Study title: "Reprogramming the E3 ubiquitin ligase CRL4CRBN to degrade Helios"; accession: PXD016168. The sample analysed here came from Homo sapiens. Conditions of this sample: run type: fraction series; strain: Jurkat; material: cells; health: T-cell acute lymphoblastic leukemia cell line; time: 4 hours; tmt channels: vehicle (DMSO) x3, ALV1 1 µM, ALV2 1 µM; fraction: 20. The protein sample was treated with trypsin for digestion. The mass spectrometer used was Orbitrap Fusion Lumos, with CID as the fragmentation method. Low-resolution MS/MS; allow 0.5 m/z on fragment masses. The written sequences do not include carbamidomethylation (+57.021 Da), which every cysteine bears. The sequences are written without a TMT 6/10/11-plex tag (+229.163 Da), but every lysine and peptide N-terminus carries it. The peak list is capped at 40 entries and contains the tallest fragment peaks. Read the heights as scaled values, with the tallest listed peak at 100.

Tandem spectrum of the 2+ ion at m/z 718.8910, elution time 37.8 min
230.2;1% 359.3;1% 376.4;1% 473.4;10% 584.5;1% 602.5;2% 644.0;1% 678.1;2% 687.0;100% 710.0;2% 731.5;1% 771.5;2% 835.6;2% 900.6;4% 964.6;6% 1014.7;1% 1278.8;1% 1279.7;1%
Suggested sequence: EM[+15.9949]SLEEPK
Confidence: 90%
Chemical formula: C56[13C]8H107N11[15N]2O21S
Calculated mass: 1435.7634 Da
Error: +2.8 ppm
Bonds covered: 3 of 7
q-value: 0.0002
From protein: Pre-mRNA-splicing factor SLU7 (SLU7, O95391)
Location: 19-26
Measured neutral mass: 1435.767 Da
Order not fixed by the main ion series: E1-E5
Assignments: {"y1+ +K": 376.4, "y2+ +P": 473.4, "y3+ +E": 602.5, "b5+": 835.6, "b6+ +E": 964.6, "y3-H2O+": 584.5, "precursor-H2O++": 710.0}